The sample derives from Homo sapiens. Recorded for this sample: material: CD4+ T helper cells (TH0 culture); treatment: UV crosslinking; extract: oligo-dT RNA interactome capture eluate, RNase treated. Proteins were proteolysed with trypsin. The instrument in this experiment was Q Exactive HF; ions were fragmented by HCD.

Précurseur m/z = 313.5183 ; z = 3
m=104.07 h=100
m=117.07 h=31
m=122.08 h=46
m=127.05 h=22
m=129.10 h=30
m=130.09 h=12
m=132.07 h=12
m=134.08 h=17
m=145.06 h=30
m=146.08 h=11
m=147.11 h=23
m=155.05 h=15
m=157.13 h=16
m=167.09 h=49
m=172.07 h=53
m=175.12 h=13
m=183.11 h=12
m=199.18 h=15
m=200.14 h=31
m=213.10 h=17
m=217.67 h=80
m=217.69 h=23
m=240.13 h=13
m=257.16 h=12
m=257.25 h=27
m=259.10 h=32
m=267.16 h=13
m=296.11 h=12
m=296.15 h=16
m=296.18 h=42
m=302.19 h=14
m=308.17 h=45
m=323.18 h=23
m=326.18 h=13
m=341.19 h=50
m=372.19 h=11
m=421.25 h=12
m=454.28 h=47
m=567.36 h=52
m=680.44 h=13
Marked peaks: 117.07 a2 | 127.05 b2-18 | 129.10 y1-18 | 130.09 y1-17 | 145.06 b2 | 147.11 y1 | 259.10 b3 | 323.18 y2-18 | 341.19 y2 | 372.19 b4 | 421.25 int. LLH[Carbamidomethyl] | 454.28 y3 | 567.36 y4 | 680.44 y5
Proposed peptide: SGNILLH[Carbamidomethyl]K (prob. 0.90)
Cleavages seen: 6 of 7
Protein match: ATP-dependent RNA helicase DHX30 (DHX30, Q7L2E3)
Precursor neutral mass: 937.533 Da